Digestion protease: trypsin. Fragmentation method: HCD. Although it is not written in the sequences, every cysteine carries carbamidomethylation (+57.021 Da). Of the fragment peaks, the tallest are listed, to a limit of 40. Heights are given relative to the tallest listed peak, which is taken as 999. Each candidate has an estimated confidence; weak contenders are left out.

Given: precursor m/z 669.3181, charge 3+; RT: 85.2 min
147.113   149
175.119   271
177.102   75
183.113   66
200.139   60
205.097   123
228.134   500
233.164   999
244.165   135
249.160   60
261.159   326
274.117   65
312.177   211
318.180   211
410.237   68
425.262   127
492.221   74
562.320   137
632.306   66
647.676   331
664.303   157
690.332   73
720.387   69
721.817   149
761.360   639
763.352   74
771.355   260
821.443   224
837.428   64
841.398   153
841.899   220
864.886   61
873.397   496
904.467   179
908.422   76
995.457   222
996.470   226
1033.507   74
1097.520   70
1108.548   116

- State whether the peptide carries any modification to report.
  Yes. Reportable: oxidation on M10.

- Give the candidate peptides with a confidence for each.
  FLGFVDTEEM(+15.99)TGTHLHR
Conf.: almost certain, 99%
Competing matches: -

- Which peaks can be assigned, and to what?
    175.119 y1
  177.102 internal-GF-CO
  205.097 internal-GF
  233.164 a2
  261.159 b2
  312.177 y2
  318.180 b3
  425.262 y3
  562.320 y4
  632.306 y11-CH4SO^2
  664.303 y11^2
  720.387 y6
  721.817 y12^2
  771.355 y13^2
  821.443 y7
  841.398 y15-CH4SO^2
  841.899 y15-CH4SO^2+i
  864.886 y15-NH3^2
  873.397 y15^2
  904.467 y8-CH4SO
  1097.520 y9